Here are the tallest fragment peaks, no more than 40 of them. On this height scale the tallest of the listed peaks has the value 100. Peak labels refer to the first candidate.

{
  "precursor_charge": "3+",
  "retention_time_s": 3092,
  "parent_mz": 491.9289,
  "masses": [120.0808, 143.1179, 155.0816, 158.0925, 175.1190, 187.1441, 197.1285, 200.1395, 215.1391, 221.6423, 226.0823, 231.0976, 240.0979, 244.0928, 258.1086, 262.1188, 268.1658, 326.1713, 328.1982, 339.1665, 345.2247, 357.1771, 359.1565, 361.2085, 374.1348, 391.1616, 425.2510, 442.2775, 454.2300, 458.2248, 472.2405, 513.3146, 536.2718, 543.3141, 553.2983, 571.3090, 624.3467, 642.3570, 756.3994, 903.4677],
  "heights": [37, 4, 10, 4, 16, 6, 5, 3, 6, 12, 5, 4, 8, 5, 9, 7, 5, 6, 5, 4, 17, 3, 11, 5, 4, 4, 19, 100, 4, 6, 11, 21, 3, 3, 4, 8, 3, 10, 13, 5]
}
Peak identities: {"y_1 +R": 175.1190, "y_3 +GI": 345.2247, "y_4 +P": 442.2775, "y_4^2": 221.6423, "y_5 +A": 513.3146, "y_6 +E": 642.3570, "y_7 +N": 756.3994, "y_8 +F": 903.4677, "b_2 +LT": 215.1391, "b_4 +EQ": 472.2405, "b_5 +V": 571.3090, "y_1-NH3": 158.0925, "y_3-NH3": 328.1982, "y_4-NH3": 425.2510, "y_6-H2O": 624.3467, "b_2-H2O": 197.1285, "b_3-H2O": 326.1713, "b_4-H2O": 454.2300, "b_5-H2O": 553.2983, "a_2": 187.1441, "a_5": 543.3141, "internal-PG": 155.0816, "internal-NE-H2O": 226.0823, "internal-TE": 231.0976, "internal-EQ-H2O": 240.0979, "internal-NE": 244.0928, "internal-EQ": 258.1086, "internal-FN": 262.1188, "internal-PGI": 268.1658, "internal-EQV-H2O": 339.1665, "internal-EQV": 357.1771, "internal-TEQ": 359.1565, "internal-FNE": 391.1616, "internal-TEQV": 458.2248, "immonium F": 120.0808}
Call: LTEQVFNEAPGIR
Reliability: secure, 99%
Modifications: none
Monoisotopic mass: 1472.7623 Da
Bonds covered: 9 of 12
Organism: Mus musculus
Observed mass: 1472.765 Da
Residues whose order the peaks leave open: L1-T2, E3-Q4, G11-I12

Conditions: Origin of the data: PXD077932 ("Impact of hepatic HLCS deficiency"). Sample species: Mus musculus. Sample details: run type: fraction series; material: liver; genotype: Hlcs floxed; time: 24 h fasted; tmt mix: eGFP-injected control and iCre-injected Hlcs liver knockout; fraction: 11. For digestion, trypsin was used. Fragmentation by HCD; spectra measured on Orbitrap Fusion Lumos.